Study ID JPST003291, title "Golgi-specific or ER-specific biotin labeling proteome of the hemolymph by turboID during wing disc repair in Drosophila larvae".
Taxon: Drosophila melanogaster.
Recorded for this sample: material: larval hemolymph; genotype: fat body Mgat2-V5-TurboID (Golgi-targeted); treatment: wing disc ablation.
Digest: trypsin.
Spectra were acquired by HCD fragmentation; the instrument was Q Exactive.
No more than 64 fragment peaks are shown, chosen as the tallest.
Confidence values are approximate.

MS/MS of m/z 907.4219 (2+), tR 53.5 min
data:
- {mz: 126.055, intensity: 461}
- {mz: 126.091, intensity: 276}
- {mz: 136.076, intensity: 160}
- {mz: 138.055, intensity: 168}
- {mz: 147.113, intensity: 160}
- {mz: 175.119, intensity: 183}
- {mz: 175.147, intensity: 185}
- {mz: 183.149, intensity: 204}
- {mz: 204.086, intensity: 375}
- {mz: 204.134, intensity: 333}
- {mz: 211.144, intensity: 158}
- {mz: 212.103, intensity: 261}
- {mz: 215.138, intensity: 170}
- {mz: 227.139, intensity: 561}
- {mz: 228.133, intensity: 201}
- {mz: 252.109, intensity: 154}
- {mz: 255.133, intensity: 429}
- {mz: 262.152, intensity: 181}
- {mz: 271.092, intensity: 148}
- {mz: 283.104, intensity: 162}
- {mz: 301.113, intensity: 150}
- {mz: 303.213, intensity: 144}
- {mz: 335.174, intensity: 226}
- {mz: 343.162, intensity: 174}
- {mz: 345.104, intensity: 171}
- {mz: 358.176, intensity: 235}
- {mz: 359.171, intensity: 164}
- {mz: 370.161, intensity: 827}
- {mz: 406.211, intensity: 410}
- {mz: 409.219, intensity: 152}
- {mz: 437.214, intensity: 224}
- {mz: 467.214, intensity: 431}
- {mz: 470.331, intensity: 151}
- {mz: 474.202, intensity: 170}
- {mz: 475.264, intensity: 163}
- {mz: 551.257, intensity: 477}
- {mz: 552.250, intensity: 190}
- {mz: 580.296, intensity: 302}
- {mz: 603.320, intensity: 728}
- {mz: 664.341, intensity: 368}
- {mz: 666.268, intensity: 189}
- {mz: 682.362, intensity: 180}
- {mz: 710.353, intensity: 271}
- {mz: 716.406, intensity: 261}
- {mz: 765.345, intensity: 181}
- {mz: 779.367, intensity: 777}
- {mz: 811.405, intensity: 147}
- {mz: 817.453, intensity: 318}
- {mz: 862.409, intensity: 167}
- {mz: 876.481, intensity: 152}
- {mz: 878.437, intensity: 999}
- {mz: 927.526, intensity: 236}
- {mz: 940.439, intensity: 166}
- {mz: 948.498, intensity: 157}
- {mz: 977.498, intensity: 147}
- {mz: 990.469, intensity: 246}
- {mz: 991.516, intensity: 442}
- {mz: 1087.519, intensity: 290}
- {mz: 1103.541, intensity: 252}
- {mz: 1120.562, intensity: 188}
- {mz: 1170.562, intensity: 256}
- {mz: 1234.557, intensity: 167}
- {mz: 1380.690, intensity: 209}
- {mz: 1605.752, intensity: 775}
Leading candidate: [Delta:H(2)C(2)]-VEDPLM[Oxidation]FEEYIAMGK (0.90)
Calculated mass: 1812.8314 Da; Precursor error: -1.2 ppm; Cleavages seen: 13 of 14; Taxon: Drosophila melanogaster; Observed mass: 1812.829 Da
Peak assignments: 147.113 y1, 204.134 y2, 335.174 y3, 406.211 y4, 682.362 y6, 811.405 y7, 940.439 y8, 1087.519 y9, 1234.557 y10, 126.091 b1, 255.133 b2, 370.161 b3, 467.214 b4, 580.296 b5, 1380.690 y12-64, 227.139 a2, 136.076 imm. Y